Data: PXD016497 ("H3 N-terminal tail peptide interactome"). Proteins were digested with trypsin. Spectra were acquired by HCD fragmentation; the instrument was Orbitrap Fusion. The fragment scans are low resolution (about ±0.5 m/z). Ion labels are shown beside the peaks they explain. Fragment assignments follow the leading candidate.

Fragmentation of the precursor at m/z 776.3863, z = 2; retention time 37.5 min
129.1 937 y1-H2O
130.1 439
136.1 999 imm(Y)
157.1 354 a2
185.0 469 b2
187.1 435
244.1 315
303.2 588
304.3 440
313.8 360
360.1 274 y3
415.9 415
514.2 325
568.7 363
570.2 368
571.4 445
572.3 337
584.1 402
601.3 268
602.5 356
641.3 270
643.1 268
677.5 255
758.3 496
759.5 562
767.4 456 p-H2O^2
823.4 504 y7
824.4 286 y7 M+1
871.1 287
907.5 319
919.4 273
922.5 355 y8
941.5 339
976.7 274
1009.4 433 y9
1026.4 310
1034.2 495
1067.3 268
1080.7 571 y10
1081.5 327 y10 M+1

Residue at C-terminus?
Lysine, written K.

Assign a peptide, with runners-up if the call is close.
ALESAASVANDYNVK (prob. 99%)

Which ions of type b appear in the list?
b2.

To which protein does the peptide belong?
GCF C-terminal domain-containing protein (XELAEV_18011498mg, A0A974HX94), residues 863 to 877.

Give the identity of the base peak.
m/z 136.1, ion imm(Y), the immonium ion of tyrosine.

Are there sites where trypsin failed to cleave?
No missed cleavages.